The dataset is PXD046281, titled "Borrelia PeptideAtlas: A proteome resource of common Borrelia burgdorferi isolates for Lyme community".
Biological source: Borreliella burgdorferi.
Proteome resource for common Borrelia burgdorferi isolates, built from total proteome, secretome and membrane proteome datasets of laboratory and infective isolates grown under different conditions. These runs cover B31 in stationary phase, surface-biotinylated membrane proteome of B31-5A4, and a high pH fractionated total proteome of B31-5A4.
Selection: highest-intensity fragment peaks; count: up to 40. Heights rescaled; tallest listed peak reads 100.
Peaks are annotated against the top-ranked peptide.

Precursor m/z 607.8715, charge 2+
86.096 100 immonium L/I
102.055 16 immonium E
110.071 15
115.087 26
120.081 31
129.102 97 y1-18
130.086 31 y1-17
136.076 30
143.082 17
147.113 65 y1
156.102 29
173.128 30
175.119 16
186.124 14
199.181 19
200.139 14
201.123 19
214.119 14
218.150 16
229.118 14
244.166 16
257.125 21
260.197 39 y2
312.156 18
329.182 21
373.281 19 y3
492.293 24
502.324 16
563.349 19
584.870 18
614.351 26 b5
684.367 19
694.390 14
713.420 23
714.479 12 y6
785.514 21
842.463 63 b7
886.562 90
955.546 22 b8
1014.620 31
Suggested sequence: KEKN(+0.98)IN(+0.98)LLLK
Chance of being right: 0.99
PTMs: deamidation on N4 and deamidation on N6
Precursor mass error: +0.2 ppm
Share of listed intensity explained: 43%
Bond coverage: 5 of 9
Order taken from the database: K1-N4, N6-L7